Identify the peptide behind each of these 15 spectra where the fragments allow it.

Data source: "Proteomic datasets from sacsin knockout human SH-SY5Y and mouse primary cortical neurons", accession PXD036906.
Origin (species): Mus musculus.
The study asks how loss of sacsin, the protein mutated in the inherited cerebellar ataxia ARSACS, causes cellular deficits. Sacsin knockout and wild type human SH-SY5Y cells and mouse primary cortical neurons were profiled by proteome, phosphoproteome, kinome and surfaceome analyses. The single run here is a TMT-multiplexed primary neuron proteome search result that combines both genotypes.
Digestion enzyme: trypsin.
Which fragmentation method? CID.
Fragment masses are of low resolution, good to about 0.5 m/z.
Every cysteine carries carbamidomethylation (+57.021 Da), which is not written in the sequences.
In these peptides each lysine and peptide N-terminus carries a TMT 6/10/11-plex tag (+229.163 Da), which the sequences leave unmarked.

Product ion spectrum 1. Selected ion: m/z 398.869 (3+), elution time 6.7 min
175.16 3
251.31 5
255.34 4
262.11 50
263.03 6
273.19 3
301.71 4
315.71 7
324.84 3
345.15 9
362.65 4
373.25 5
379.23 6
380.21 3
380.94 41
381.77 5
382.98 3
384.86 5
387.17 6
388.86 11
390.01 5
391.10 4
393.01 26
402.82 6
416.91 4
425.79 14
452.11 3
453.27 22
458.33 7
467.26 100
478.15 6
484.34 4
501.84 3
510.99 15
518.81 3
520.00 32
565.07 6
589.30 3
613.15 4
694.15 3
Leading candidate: DRESSESR, 99%
Order not fixed by the main ion series: E3-S4
Matched peaks:
- 175.16: y(1)+
- 262.11: y(2)+
- 345.15: b(1)+
- 393.01: precursor-H2O+++
- 402.82: b(5)++
- 425.79: y(7)++
- 467.26: b(6)++
- 478.15: y(4)+
- 510.99: b(7)++
- 694.15: y(6)+

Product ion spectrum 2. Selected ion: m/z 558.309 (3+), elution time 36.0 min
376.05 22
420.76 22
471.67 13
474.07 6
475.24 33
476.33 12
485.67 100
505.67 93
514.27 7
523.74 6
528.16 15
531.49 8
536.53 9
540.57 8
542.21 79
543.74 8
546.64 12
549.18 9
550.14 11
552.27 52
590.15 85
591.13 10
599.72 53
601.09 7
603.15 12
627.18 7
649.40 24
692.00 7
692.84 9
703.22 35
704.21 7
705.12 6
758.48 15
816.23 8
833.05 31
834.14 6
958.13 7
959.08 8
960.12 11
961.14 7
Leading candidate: ENMTQHLDVK, 99%
Order not fixed by the main ion series: E1-Q5
Matched peaks:
- 376.05: y(1)+
- 420.76: y(5)++
- 475.24: y(2)+
- 476.33: y(2)+ isotope
- 485.67: b(6)++
- 542.21: b(7)++
- 552.27: precursor-H2O+++
- 590.15: y(3)+
- 591.13: y(3)+ isotope
- 599.72: b(8)++
- 649.40: b(9)++
- 703.22: y(4)+
- 704.21: y(4)+ isotope
- 816.23: b(5)-NH3+

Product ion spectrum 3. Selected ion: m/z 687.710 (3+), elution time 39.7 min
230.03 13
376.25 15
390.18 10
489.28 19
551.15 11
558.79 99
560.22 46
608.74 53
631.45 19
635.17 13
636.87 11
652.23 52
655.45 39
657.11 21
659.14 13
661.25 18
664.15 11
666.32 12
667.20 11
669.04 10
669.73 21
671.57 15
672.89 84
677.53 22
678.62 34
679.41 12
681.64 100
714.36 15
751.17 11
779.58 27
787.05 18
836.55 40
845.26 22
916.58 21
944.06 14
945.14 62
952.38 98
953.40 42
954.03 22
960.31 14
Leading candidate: CNPAASDRDTAIALK, 99%
Order not fixed by the main ion series: P3-D7, A11-I12
Matched peaks:
- 376.25: y(1)+
- 390.18: b(1)+
- 489.28: y(2)+
- 551.15: b(8)++
- 558.79: y(8)++
- 560.22: y(3)+
- 608.74: b(9)++
- 655.45: y(4)-H2O+
- 659.14: b(10)++
- 681.64: precursor-H2O+++
- 751.17: b(12)++
- 779.58: y(13)++
- 787.05: b(13)++
- 836.55: y(14)++
- 845.26: y(6)+
- 945.14: b(7)+
- 960.31: y(7)+

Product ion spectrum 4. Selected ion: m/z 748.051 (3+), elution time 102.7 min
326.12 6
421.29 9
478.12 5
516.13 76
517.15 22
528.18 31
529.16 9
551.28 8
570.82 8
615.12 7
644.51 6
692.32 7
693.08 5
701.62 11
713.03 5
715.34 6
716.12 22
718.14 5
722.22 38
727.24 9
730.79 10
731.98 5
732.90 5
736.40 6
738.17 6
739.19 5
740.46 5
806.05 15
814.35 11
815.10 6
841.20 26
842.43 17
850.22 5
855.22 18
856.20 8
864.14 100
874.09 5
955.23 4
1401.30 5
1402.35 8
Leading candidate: ANIPIM(+15.99)DTGENPEVPFPR, 90%
Order not fixed by the main ion series: A1-I3, P4-I5, M6-T8, G9-E10, P12-E13, P15-R18
Matched peaks:
- 421.29: y(7)++
- 478.12: y(8)++
- 516.13: y(4)+
- 517.15: y(4)+ isotope
- 528.18: b(3)+
- 529.16: b(3)+ isotope
- 551.28: b(8)++
- 570.82: b(9)-H2O++ or y(10)++
- 615.12: y(5)+
- 692.32: b(11)-H2O++
- 701.62: b(11)++
- 727.24: y(6)-NH3+
- 738.17: b(5)+
- 814.35: b(13)++
- 841.20: y(7)+
- 855.22: b(14)-H2O++ or b(14)-NH3++
- 864.14: b(14)++
- 955.23: y(8)+

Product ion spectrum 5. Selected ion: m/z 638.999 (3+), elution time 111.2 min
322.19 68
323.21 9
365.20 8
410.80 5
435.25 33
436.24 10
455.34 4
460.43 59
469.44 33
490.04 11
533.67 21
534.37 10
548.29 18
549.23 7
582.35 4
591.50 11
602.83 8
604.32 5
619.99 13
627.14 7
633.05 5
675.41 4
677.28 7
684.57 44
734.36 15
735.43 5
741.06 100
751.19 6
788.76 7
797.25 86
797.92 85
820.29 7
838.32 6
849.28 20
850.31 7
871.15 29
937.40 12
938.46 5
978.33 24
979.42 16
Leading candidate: FLTCSVEDGELIFR, 99%
Order not fixed by the main ion series: F1-C4
Matched peaks:
- 322.19: y(2)+
- 435.25: y(3)+
- 436.24: y(3)+ isotope
- 469.44: b(6)++
- 490.04: y(8)++ or b(2)+
- 533.67: b(7)++
- 548.29: y(4)+
- 549.23: y(4)+ isotope
- 582.35: b(8)-H2O++
- 591.50: b(8)++ or b(3)+
- 619.99: b(9)++
- 633.05: precursor-H2O+++
- 675.41: b(10)-H2O++
- 677.28: y(5)+
- 684.57: b(10)++
- 734.36: y(6)+
- 735.43: y(6)+ isotope
- 741.06: b(11)++
- 751.19: b(4)+
- 797.25: b(12)++
- 820.29: b(5)-H2O+
- 838.32: b(5)+
- 849.28: y(7)+
- 850.31: y(7)+ isotope
- 871.15: b(13)++
- 937.40: b(6)+
- 938.46: b(6)+ isotope
- 978.33: y(8)+
- 979.42: y(8)+ isotope

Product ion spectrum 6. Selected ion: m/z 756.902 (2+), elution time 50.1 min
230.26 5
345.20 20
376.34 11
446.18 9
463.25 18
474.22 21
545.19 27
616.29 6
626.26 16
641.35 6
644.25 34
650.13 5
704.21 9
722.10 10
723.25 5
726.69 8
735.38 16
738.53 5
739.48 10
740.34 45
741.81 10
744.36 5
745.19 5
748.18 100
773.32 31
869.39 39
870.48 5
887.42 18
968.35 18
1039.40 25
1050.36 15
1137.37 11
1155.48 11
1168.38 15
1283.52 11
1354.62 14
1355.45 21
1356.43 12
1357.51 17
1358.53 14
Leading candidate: DEAVENYSK, 99%
Order not fixed by the main ion series: none
Matched peaks:
- 345.20: b(1)+
- 376.34: y(1)+
- 446.18: a(2)+ or y(2)-NH3+
- 463.25: y(2)+
- 474.22: b(2)+
- 545.19: b(3)+
- 616.29: a(4)+
- 626.26: y(3)+
- 644.25: b(4)+
- 740.34: y(4)+
- 748.18: precursor-H2O++
- 773.32: b(5)+
- 869.39: y(5)+
- 870.48: y(5)+ isotope
- 887.42: b(6)+
- 968.35: y(6)+
- 1039.40: y(7)+
- 1050.36: b(7)+
- 1137.37: b(8)+
- 1168.38: y(8)+

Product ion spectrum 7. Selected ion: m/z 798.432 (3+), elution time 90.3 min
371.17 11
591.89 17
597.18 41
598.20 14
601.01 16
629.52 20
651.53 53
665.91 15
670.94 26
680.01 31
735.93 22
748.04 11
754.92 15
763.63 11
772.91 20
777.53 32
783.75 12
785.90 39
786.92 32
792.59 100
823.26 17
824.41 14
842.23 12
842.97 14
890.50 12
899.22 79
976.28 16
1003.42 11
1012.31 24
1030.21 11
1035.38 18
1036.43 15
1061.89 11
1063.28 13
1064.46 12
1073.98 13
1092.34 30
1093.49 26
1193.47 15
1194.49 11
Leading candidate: LMQNFLSHTGPDLIPEVPR, 99%
Order not fixed by the main ion series: L1-L6, P11-D12, P15-E16, P18-R19
Matched peaks:
- 371.17: y(3)+
- 597.18: y(5)+
- 598.20: y(5)+ isotope
- 651.53: b(9)++
- 665.91: y(12)++
- 680.01: b(10)++
- 785.90: b(12)++
- 792.59: precursor-H2O+++
- 823.26: y(7)+
- 842.23: b(13)++
- 899.22: b(14)++
- 976.28: b(6)+
- 1012.31: b(16)++
- 1035.38: y(9)+
- 1061.89: b(17)++
- 1063.28: b(7)+
- 1092.34: y(10)+
- 1093.49: y(10)+ isotope
- 1193.47: y(11)+
- 1194.49: y(11)+ isotope

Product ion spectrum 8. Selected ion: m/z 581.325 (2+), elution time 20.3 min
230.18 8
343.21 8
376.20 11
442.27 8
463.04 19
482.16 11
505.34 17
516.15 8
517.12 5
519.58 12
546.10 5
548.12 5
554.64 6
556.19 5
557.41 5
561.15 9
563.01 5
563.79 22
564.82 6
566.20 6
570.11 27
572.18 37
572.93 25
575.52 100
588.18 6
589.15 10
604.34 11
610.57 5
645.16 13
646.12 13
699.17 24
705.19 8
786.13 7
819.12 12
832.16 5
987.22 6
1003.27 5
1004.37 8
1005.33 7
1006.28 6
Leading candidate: LVQESSNR, 99%
Order not fixed by the main ion series: S6-N7
Matched peaks:
- 343.21: b(1)+
- 376.20: y(3)+
- 442.27: b(2)+
- 463.04: y(4)+
- 570.11: b(3)+
- 572.18: precursor-H2O++
- 699.17: b(4)+
- 786.13: b(5)+
- 819.12: y(7)+
- 987.22: b(7)+

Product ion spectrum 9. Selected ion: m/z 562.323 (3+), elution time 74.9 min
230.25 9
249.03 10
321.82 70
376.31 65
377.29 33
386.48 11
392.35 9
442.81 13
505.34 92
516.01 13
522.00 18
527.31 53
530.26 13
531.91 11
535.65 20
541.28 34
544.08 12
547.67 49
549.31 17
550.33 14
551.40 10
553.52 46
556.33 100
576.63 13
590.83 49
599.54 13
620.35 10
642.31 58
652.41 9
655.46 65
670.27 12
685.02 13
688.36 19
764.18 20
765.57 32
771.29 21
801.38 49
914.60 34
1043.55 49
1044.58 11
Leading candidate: EEISLLEHEK, 99%
Order not fixed by the main ion series: E1-E2, I3-S4
Matched peaks:
- 321.82: y(3)++
- 376.31: y(1)+
- 386.48: y(4)++
- 392.35: b(5)-H2O++
- 442.81: y(5)++
- 505.34: y(2)+
- 556.33: precursor-H2O+++
- 590.83: b(8)++
- 599.54: y(8)++
- 642.31: y(3)+
- 655.46: b(9)++
- 670.27: b(4)-H2O+
- 688.36: b(4)+
- 771.29: y(4)+
- 801.38: b(5)+
- 914.60: b(6)+
- 1043.55: b(7)+
- 1044.58: b(7)+ isotope

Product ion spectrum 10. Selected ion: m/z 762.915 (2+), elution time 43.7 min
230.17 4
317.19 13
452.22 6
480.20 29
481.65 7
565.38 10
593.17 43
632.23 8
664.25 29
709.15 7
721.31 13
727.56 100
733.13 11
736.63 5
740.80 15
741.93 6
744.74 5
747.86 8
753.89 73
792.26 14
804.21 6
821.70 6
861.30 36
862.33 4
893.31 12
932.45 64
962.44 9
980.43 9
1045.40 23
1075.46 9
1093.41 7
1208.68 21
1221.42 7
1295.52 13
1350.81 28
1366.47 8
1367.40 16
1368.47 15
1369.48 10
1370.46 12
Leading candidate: SYIAGATSLQER, 99%
Order not fixed by the main ion series: none
Matched peaks:
- 317.19: b(1)+
- 452.22: a(2)+
- 480.20: b(2)+
- 565.38: a(3)+
- 593.17: b(3)+
- 632.23: y(5)+
- 664.25: b(4)+
- 721.31: b(5)+
- 733.13: y(6)+
- 753.89: precursor-H2O++
- 792.26: b(6)+
- 804.21: y(7)+
- 861.30: y(8)+
- 862.33: y(8)+ isotope
- 893.31: b(7)+
- 932.45: y(9)+
- 962.44: b(8)-H2O+
- 980.43: b(8)+
- 1045.40: y(10)+
- 1075.46: b(9)-H2O+
- 1093.41: b(9)+
- 1208.68: y(11)+
- 1221.42: b(10)+
- 1350.81: b(11)+

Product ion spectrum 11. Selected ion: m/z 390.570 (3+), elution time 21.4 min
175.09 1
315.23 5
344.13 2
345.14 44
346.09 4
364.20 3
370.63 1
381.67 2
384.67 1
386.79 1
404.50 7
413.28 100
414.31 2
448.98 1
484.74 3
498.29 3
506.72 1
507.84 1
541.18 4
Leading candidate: DQRPGLVR, 99%
Order not fixed by the main ion series: Q2-R3, P4-V7
Matched peaks:
- 315.23: b(3)++
- 345.14: b(1)+
- 413.28: y(7)++
- 498.29: b(7)++
- 541.18: y(5)+

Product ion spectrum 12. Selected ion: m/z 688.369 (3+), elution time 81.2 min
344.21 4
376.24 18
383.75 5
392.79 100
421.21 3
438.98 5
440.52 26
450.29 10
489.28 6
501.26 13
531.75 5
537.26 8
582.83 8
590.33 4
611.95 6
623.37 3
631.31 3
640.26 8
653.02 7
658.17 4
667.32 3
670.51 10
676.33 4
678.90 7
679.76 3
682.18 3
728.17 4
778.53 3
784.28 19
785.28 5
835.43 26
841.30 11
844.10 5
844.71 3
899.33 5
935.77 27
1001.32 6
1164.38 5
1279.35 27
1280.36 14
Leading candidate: TSYFLCYDPPTIK, 99%
Order not fixed by the main ion series: T1-L5
Matched peaks:
- 344.21: y(4)++
- 376.24: y(1)+
- 392.79: y(5)++
- 450.29: y(6)++
- 489.28: y(2)+
- 501.26: b(6)++
- 531.75: y(7)++
- 582.83: b(7)++
- 590.33: y(3)+
- 611.95: y(8)++
- 631.31: b(8)-H2O++
- 640.26: b(8)++
- 784.28: y(5)+
- 785.28: y(5)+ isotope
- 835.43: b(12)-H2O++
- 841.30: b(5)+
- 899.33: y(6)+
- 1001.32: b(6)+
- 1164.38: b(7)+
- 1279.35: b(8)+
- 1280.36: b(8)+ isotope

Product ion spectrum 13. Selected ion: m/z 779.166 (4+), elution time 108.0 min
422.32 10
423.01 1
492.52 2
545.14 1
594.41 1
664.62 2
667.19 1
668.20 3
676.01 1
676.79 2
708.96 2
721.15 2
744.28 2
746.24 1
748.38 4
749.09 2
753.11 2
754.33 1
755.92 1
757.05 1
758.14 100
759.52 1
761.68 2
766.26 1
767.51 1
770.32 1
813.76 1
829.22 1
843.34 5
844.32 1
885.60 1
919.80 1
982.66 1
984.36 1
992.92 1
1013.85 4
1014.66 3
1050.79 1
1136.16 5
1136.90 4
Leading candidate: SQPIVFEVFGHYQQHPFPPLCK, 90%
Order not fixed by the main ion series: S1-H15, P16-F17, P18-K22
Matched peaks:
- 422.32: y(5)++
- 758.14: b(17)+++
- 843.34: y(5)+
- 844.32: y(5)+ isotope
- 1013.85: b(15)++
- 1136.16: b(17)++

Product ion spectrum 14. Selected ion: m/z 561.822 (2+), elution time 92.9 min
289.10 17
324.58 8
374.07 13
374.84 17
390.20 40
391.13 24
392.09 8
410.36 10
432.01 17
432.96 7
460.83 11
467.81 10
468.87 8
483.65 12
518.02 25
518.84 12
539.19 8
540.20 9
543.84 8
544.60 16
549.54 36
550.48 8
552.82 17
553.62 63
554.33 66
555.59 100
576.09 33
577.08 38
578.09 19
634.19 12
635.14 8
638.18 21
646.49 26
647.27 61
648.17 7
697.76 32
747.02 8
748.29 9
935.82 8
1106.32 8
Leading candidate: EEFIISR, 40%; alternatively something else, 60%
Matched peaks:
- 552.82: precursor-H2O++
- 748.29: b(4)+

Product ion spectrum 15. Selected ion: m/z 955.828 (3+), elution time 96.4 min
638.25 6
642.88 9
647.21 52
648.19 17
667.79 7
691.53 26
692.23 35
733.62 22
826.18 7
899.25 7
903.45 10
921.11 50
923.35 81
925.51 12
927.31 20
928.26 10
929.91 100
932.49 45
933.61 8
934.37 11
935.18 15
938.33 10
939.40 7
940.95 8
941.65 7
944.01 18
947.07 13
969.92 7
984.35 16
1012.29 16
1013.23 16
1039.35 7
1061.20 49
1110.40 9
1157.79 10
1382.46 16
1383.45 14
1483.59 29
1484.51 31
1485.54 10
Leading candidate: WEPALGEPSSSIPTTVGS(+79.97)LPSSK, 75%; alternatively WEPALGEPSSSIPTT(+79.97)VGSLPSSK, 5%; alternatively something else, 20%
The fragments leave the site open.
Matched peaks under the best match:
- 642.88: y(11)-H3PO4++
- 647.21: y(4)+
- 648.19: y(4)+ isotope
- 692.23: y(11)++
- 923.35: precursor-H3PO4+++
- 927.31: y(6)+
- 928.26: y(6)+ isotope
- 932.49: b(16)-H2O++
- 941.65: b(16)++
- 969.92: b(17)++
- 984.35: y(7)+
- 1012.29: b(7)+
- 1061.20: b(19)-H3PO4++
- 1110.40: b(19)++
- 1382.46: y(11)+
- 1383.45: y(11)+ isotope
- 1483.59: b(12)+
- 1484.51: b(12)+ isotope